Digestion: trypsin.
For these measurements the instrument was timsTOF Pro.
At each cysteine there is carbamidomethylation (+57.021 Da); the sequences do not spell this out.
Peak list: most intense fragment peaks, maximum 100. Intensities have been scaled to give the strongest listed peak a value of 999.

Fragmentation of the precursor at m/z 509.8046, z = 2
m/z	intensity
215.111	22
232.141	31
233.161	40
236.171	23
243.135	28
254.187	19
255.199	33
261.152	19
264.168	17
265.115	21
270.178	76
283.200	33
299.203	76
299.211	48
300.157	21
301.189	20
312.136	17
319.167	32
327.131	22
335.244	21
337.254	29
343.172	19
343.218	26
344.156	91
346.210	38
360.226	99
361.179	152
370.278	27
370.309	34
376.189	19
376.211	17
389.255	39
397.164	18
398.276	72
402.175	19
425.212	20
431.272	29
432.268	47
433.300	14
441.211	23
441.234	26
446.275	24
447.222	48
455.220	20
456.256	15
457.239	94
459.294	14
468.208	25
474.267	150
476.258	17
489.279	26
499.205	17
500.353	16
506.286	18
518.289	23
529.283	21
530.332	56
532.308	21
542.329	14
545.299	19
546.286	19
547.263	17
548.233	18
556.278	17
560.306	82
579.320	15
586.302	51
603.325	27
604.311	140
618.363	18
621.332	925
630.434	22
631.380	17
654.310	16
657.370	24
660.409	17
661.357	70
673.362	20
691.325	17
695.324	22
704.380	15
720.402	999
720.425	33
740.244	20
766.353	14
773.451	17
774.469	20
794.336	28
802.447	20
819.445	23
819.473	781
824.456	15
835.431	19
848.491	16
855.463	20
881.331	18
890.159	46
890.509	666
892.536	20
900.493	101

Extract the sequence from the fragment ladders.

The precursor at m/z 509.8046 with charge 2+ has a neutral mass of 1017.595 Da.

Reading the y ions from the C-terminus, with water plus a proton (19.018) as the start:
y2 232.141: +213.123 = a mass that would fit G + R, or N + V
y3 361.179: +129.038 = E
y4 474.267: +113.088 = L/I
y5 621.332: +147.065 = F
y6 720.402: +99.070 = V
y7 819.473: +99.071 = V
y8 890.509: +71.036 = A
Gap from the last y ion to MH+: 128.09 = K

b ladder from the N-terminus, baseline proton = 1.007:
b? 299.211: +298.204 = a gap, left open
b? 398.276: +99.065 = V

Combined: KAVVFLE{213.123}. These steps give only the mass of each gap. L = Leu or Ile.

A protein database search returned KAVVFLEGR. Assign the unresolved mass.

213.123 = GR (calculated 213.123)
The whole peptide comes to 1017.597 Da, against 1017.595 measured.

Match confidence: near certain
What each peak is:
mz,ion
232.141,y2
361.179,y3
474.267,y4
621.332,y5
720.402,y6
819.473,y7
890.509,y8
299.211,b3
398.276,b4
215.111,y2-NH3
343.172,y3-H2O
344.156,y3-NH3
456.256,y4-H2O
457.239,y4-NH3
603.325,y5-H2O
604.311,y5-NH3
802.447,y7-NH3
264.168,b5-H2O²⁺
370.278,a4
243.135,int LE
300.157,int LEG
346.210,int VVF
360.226,int VFL
447.222,int FLEG
459.294,int VVFL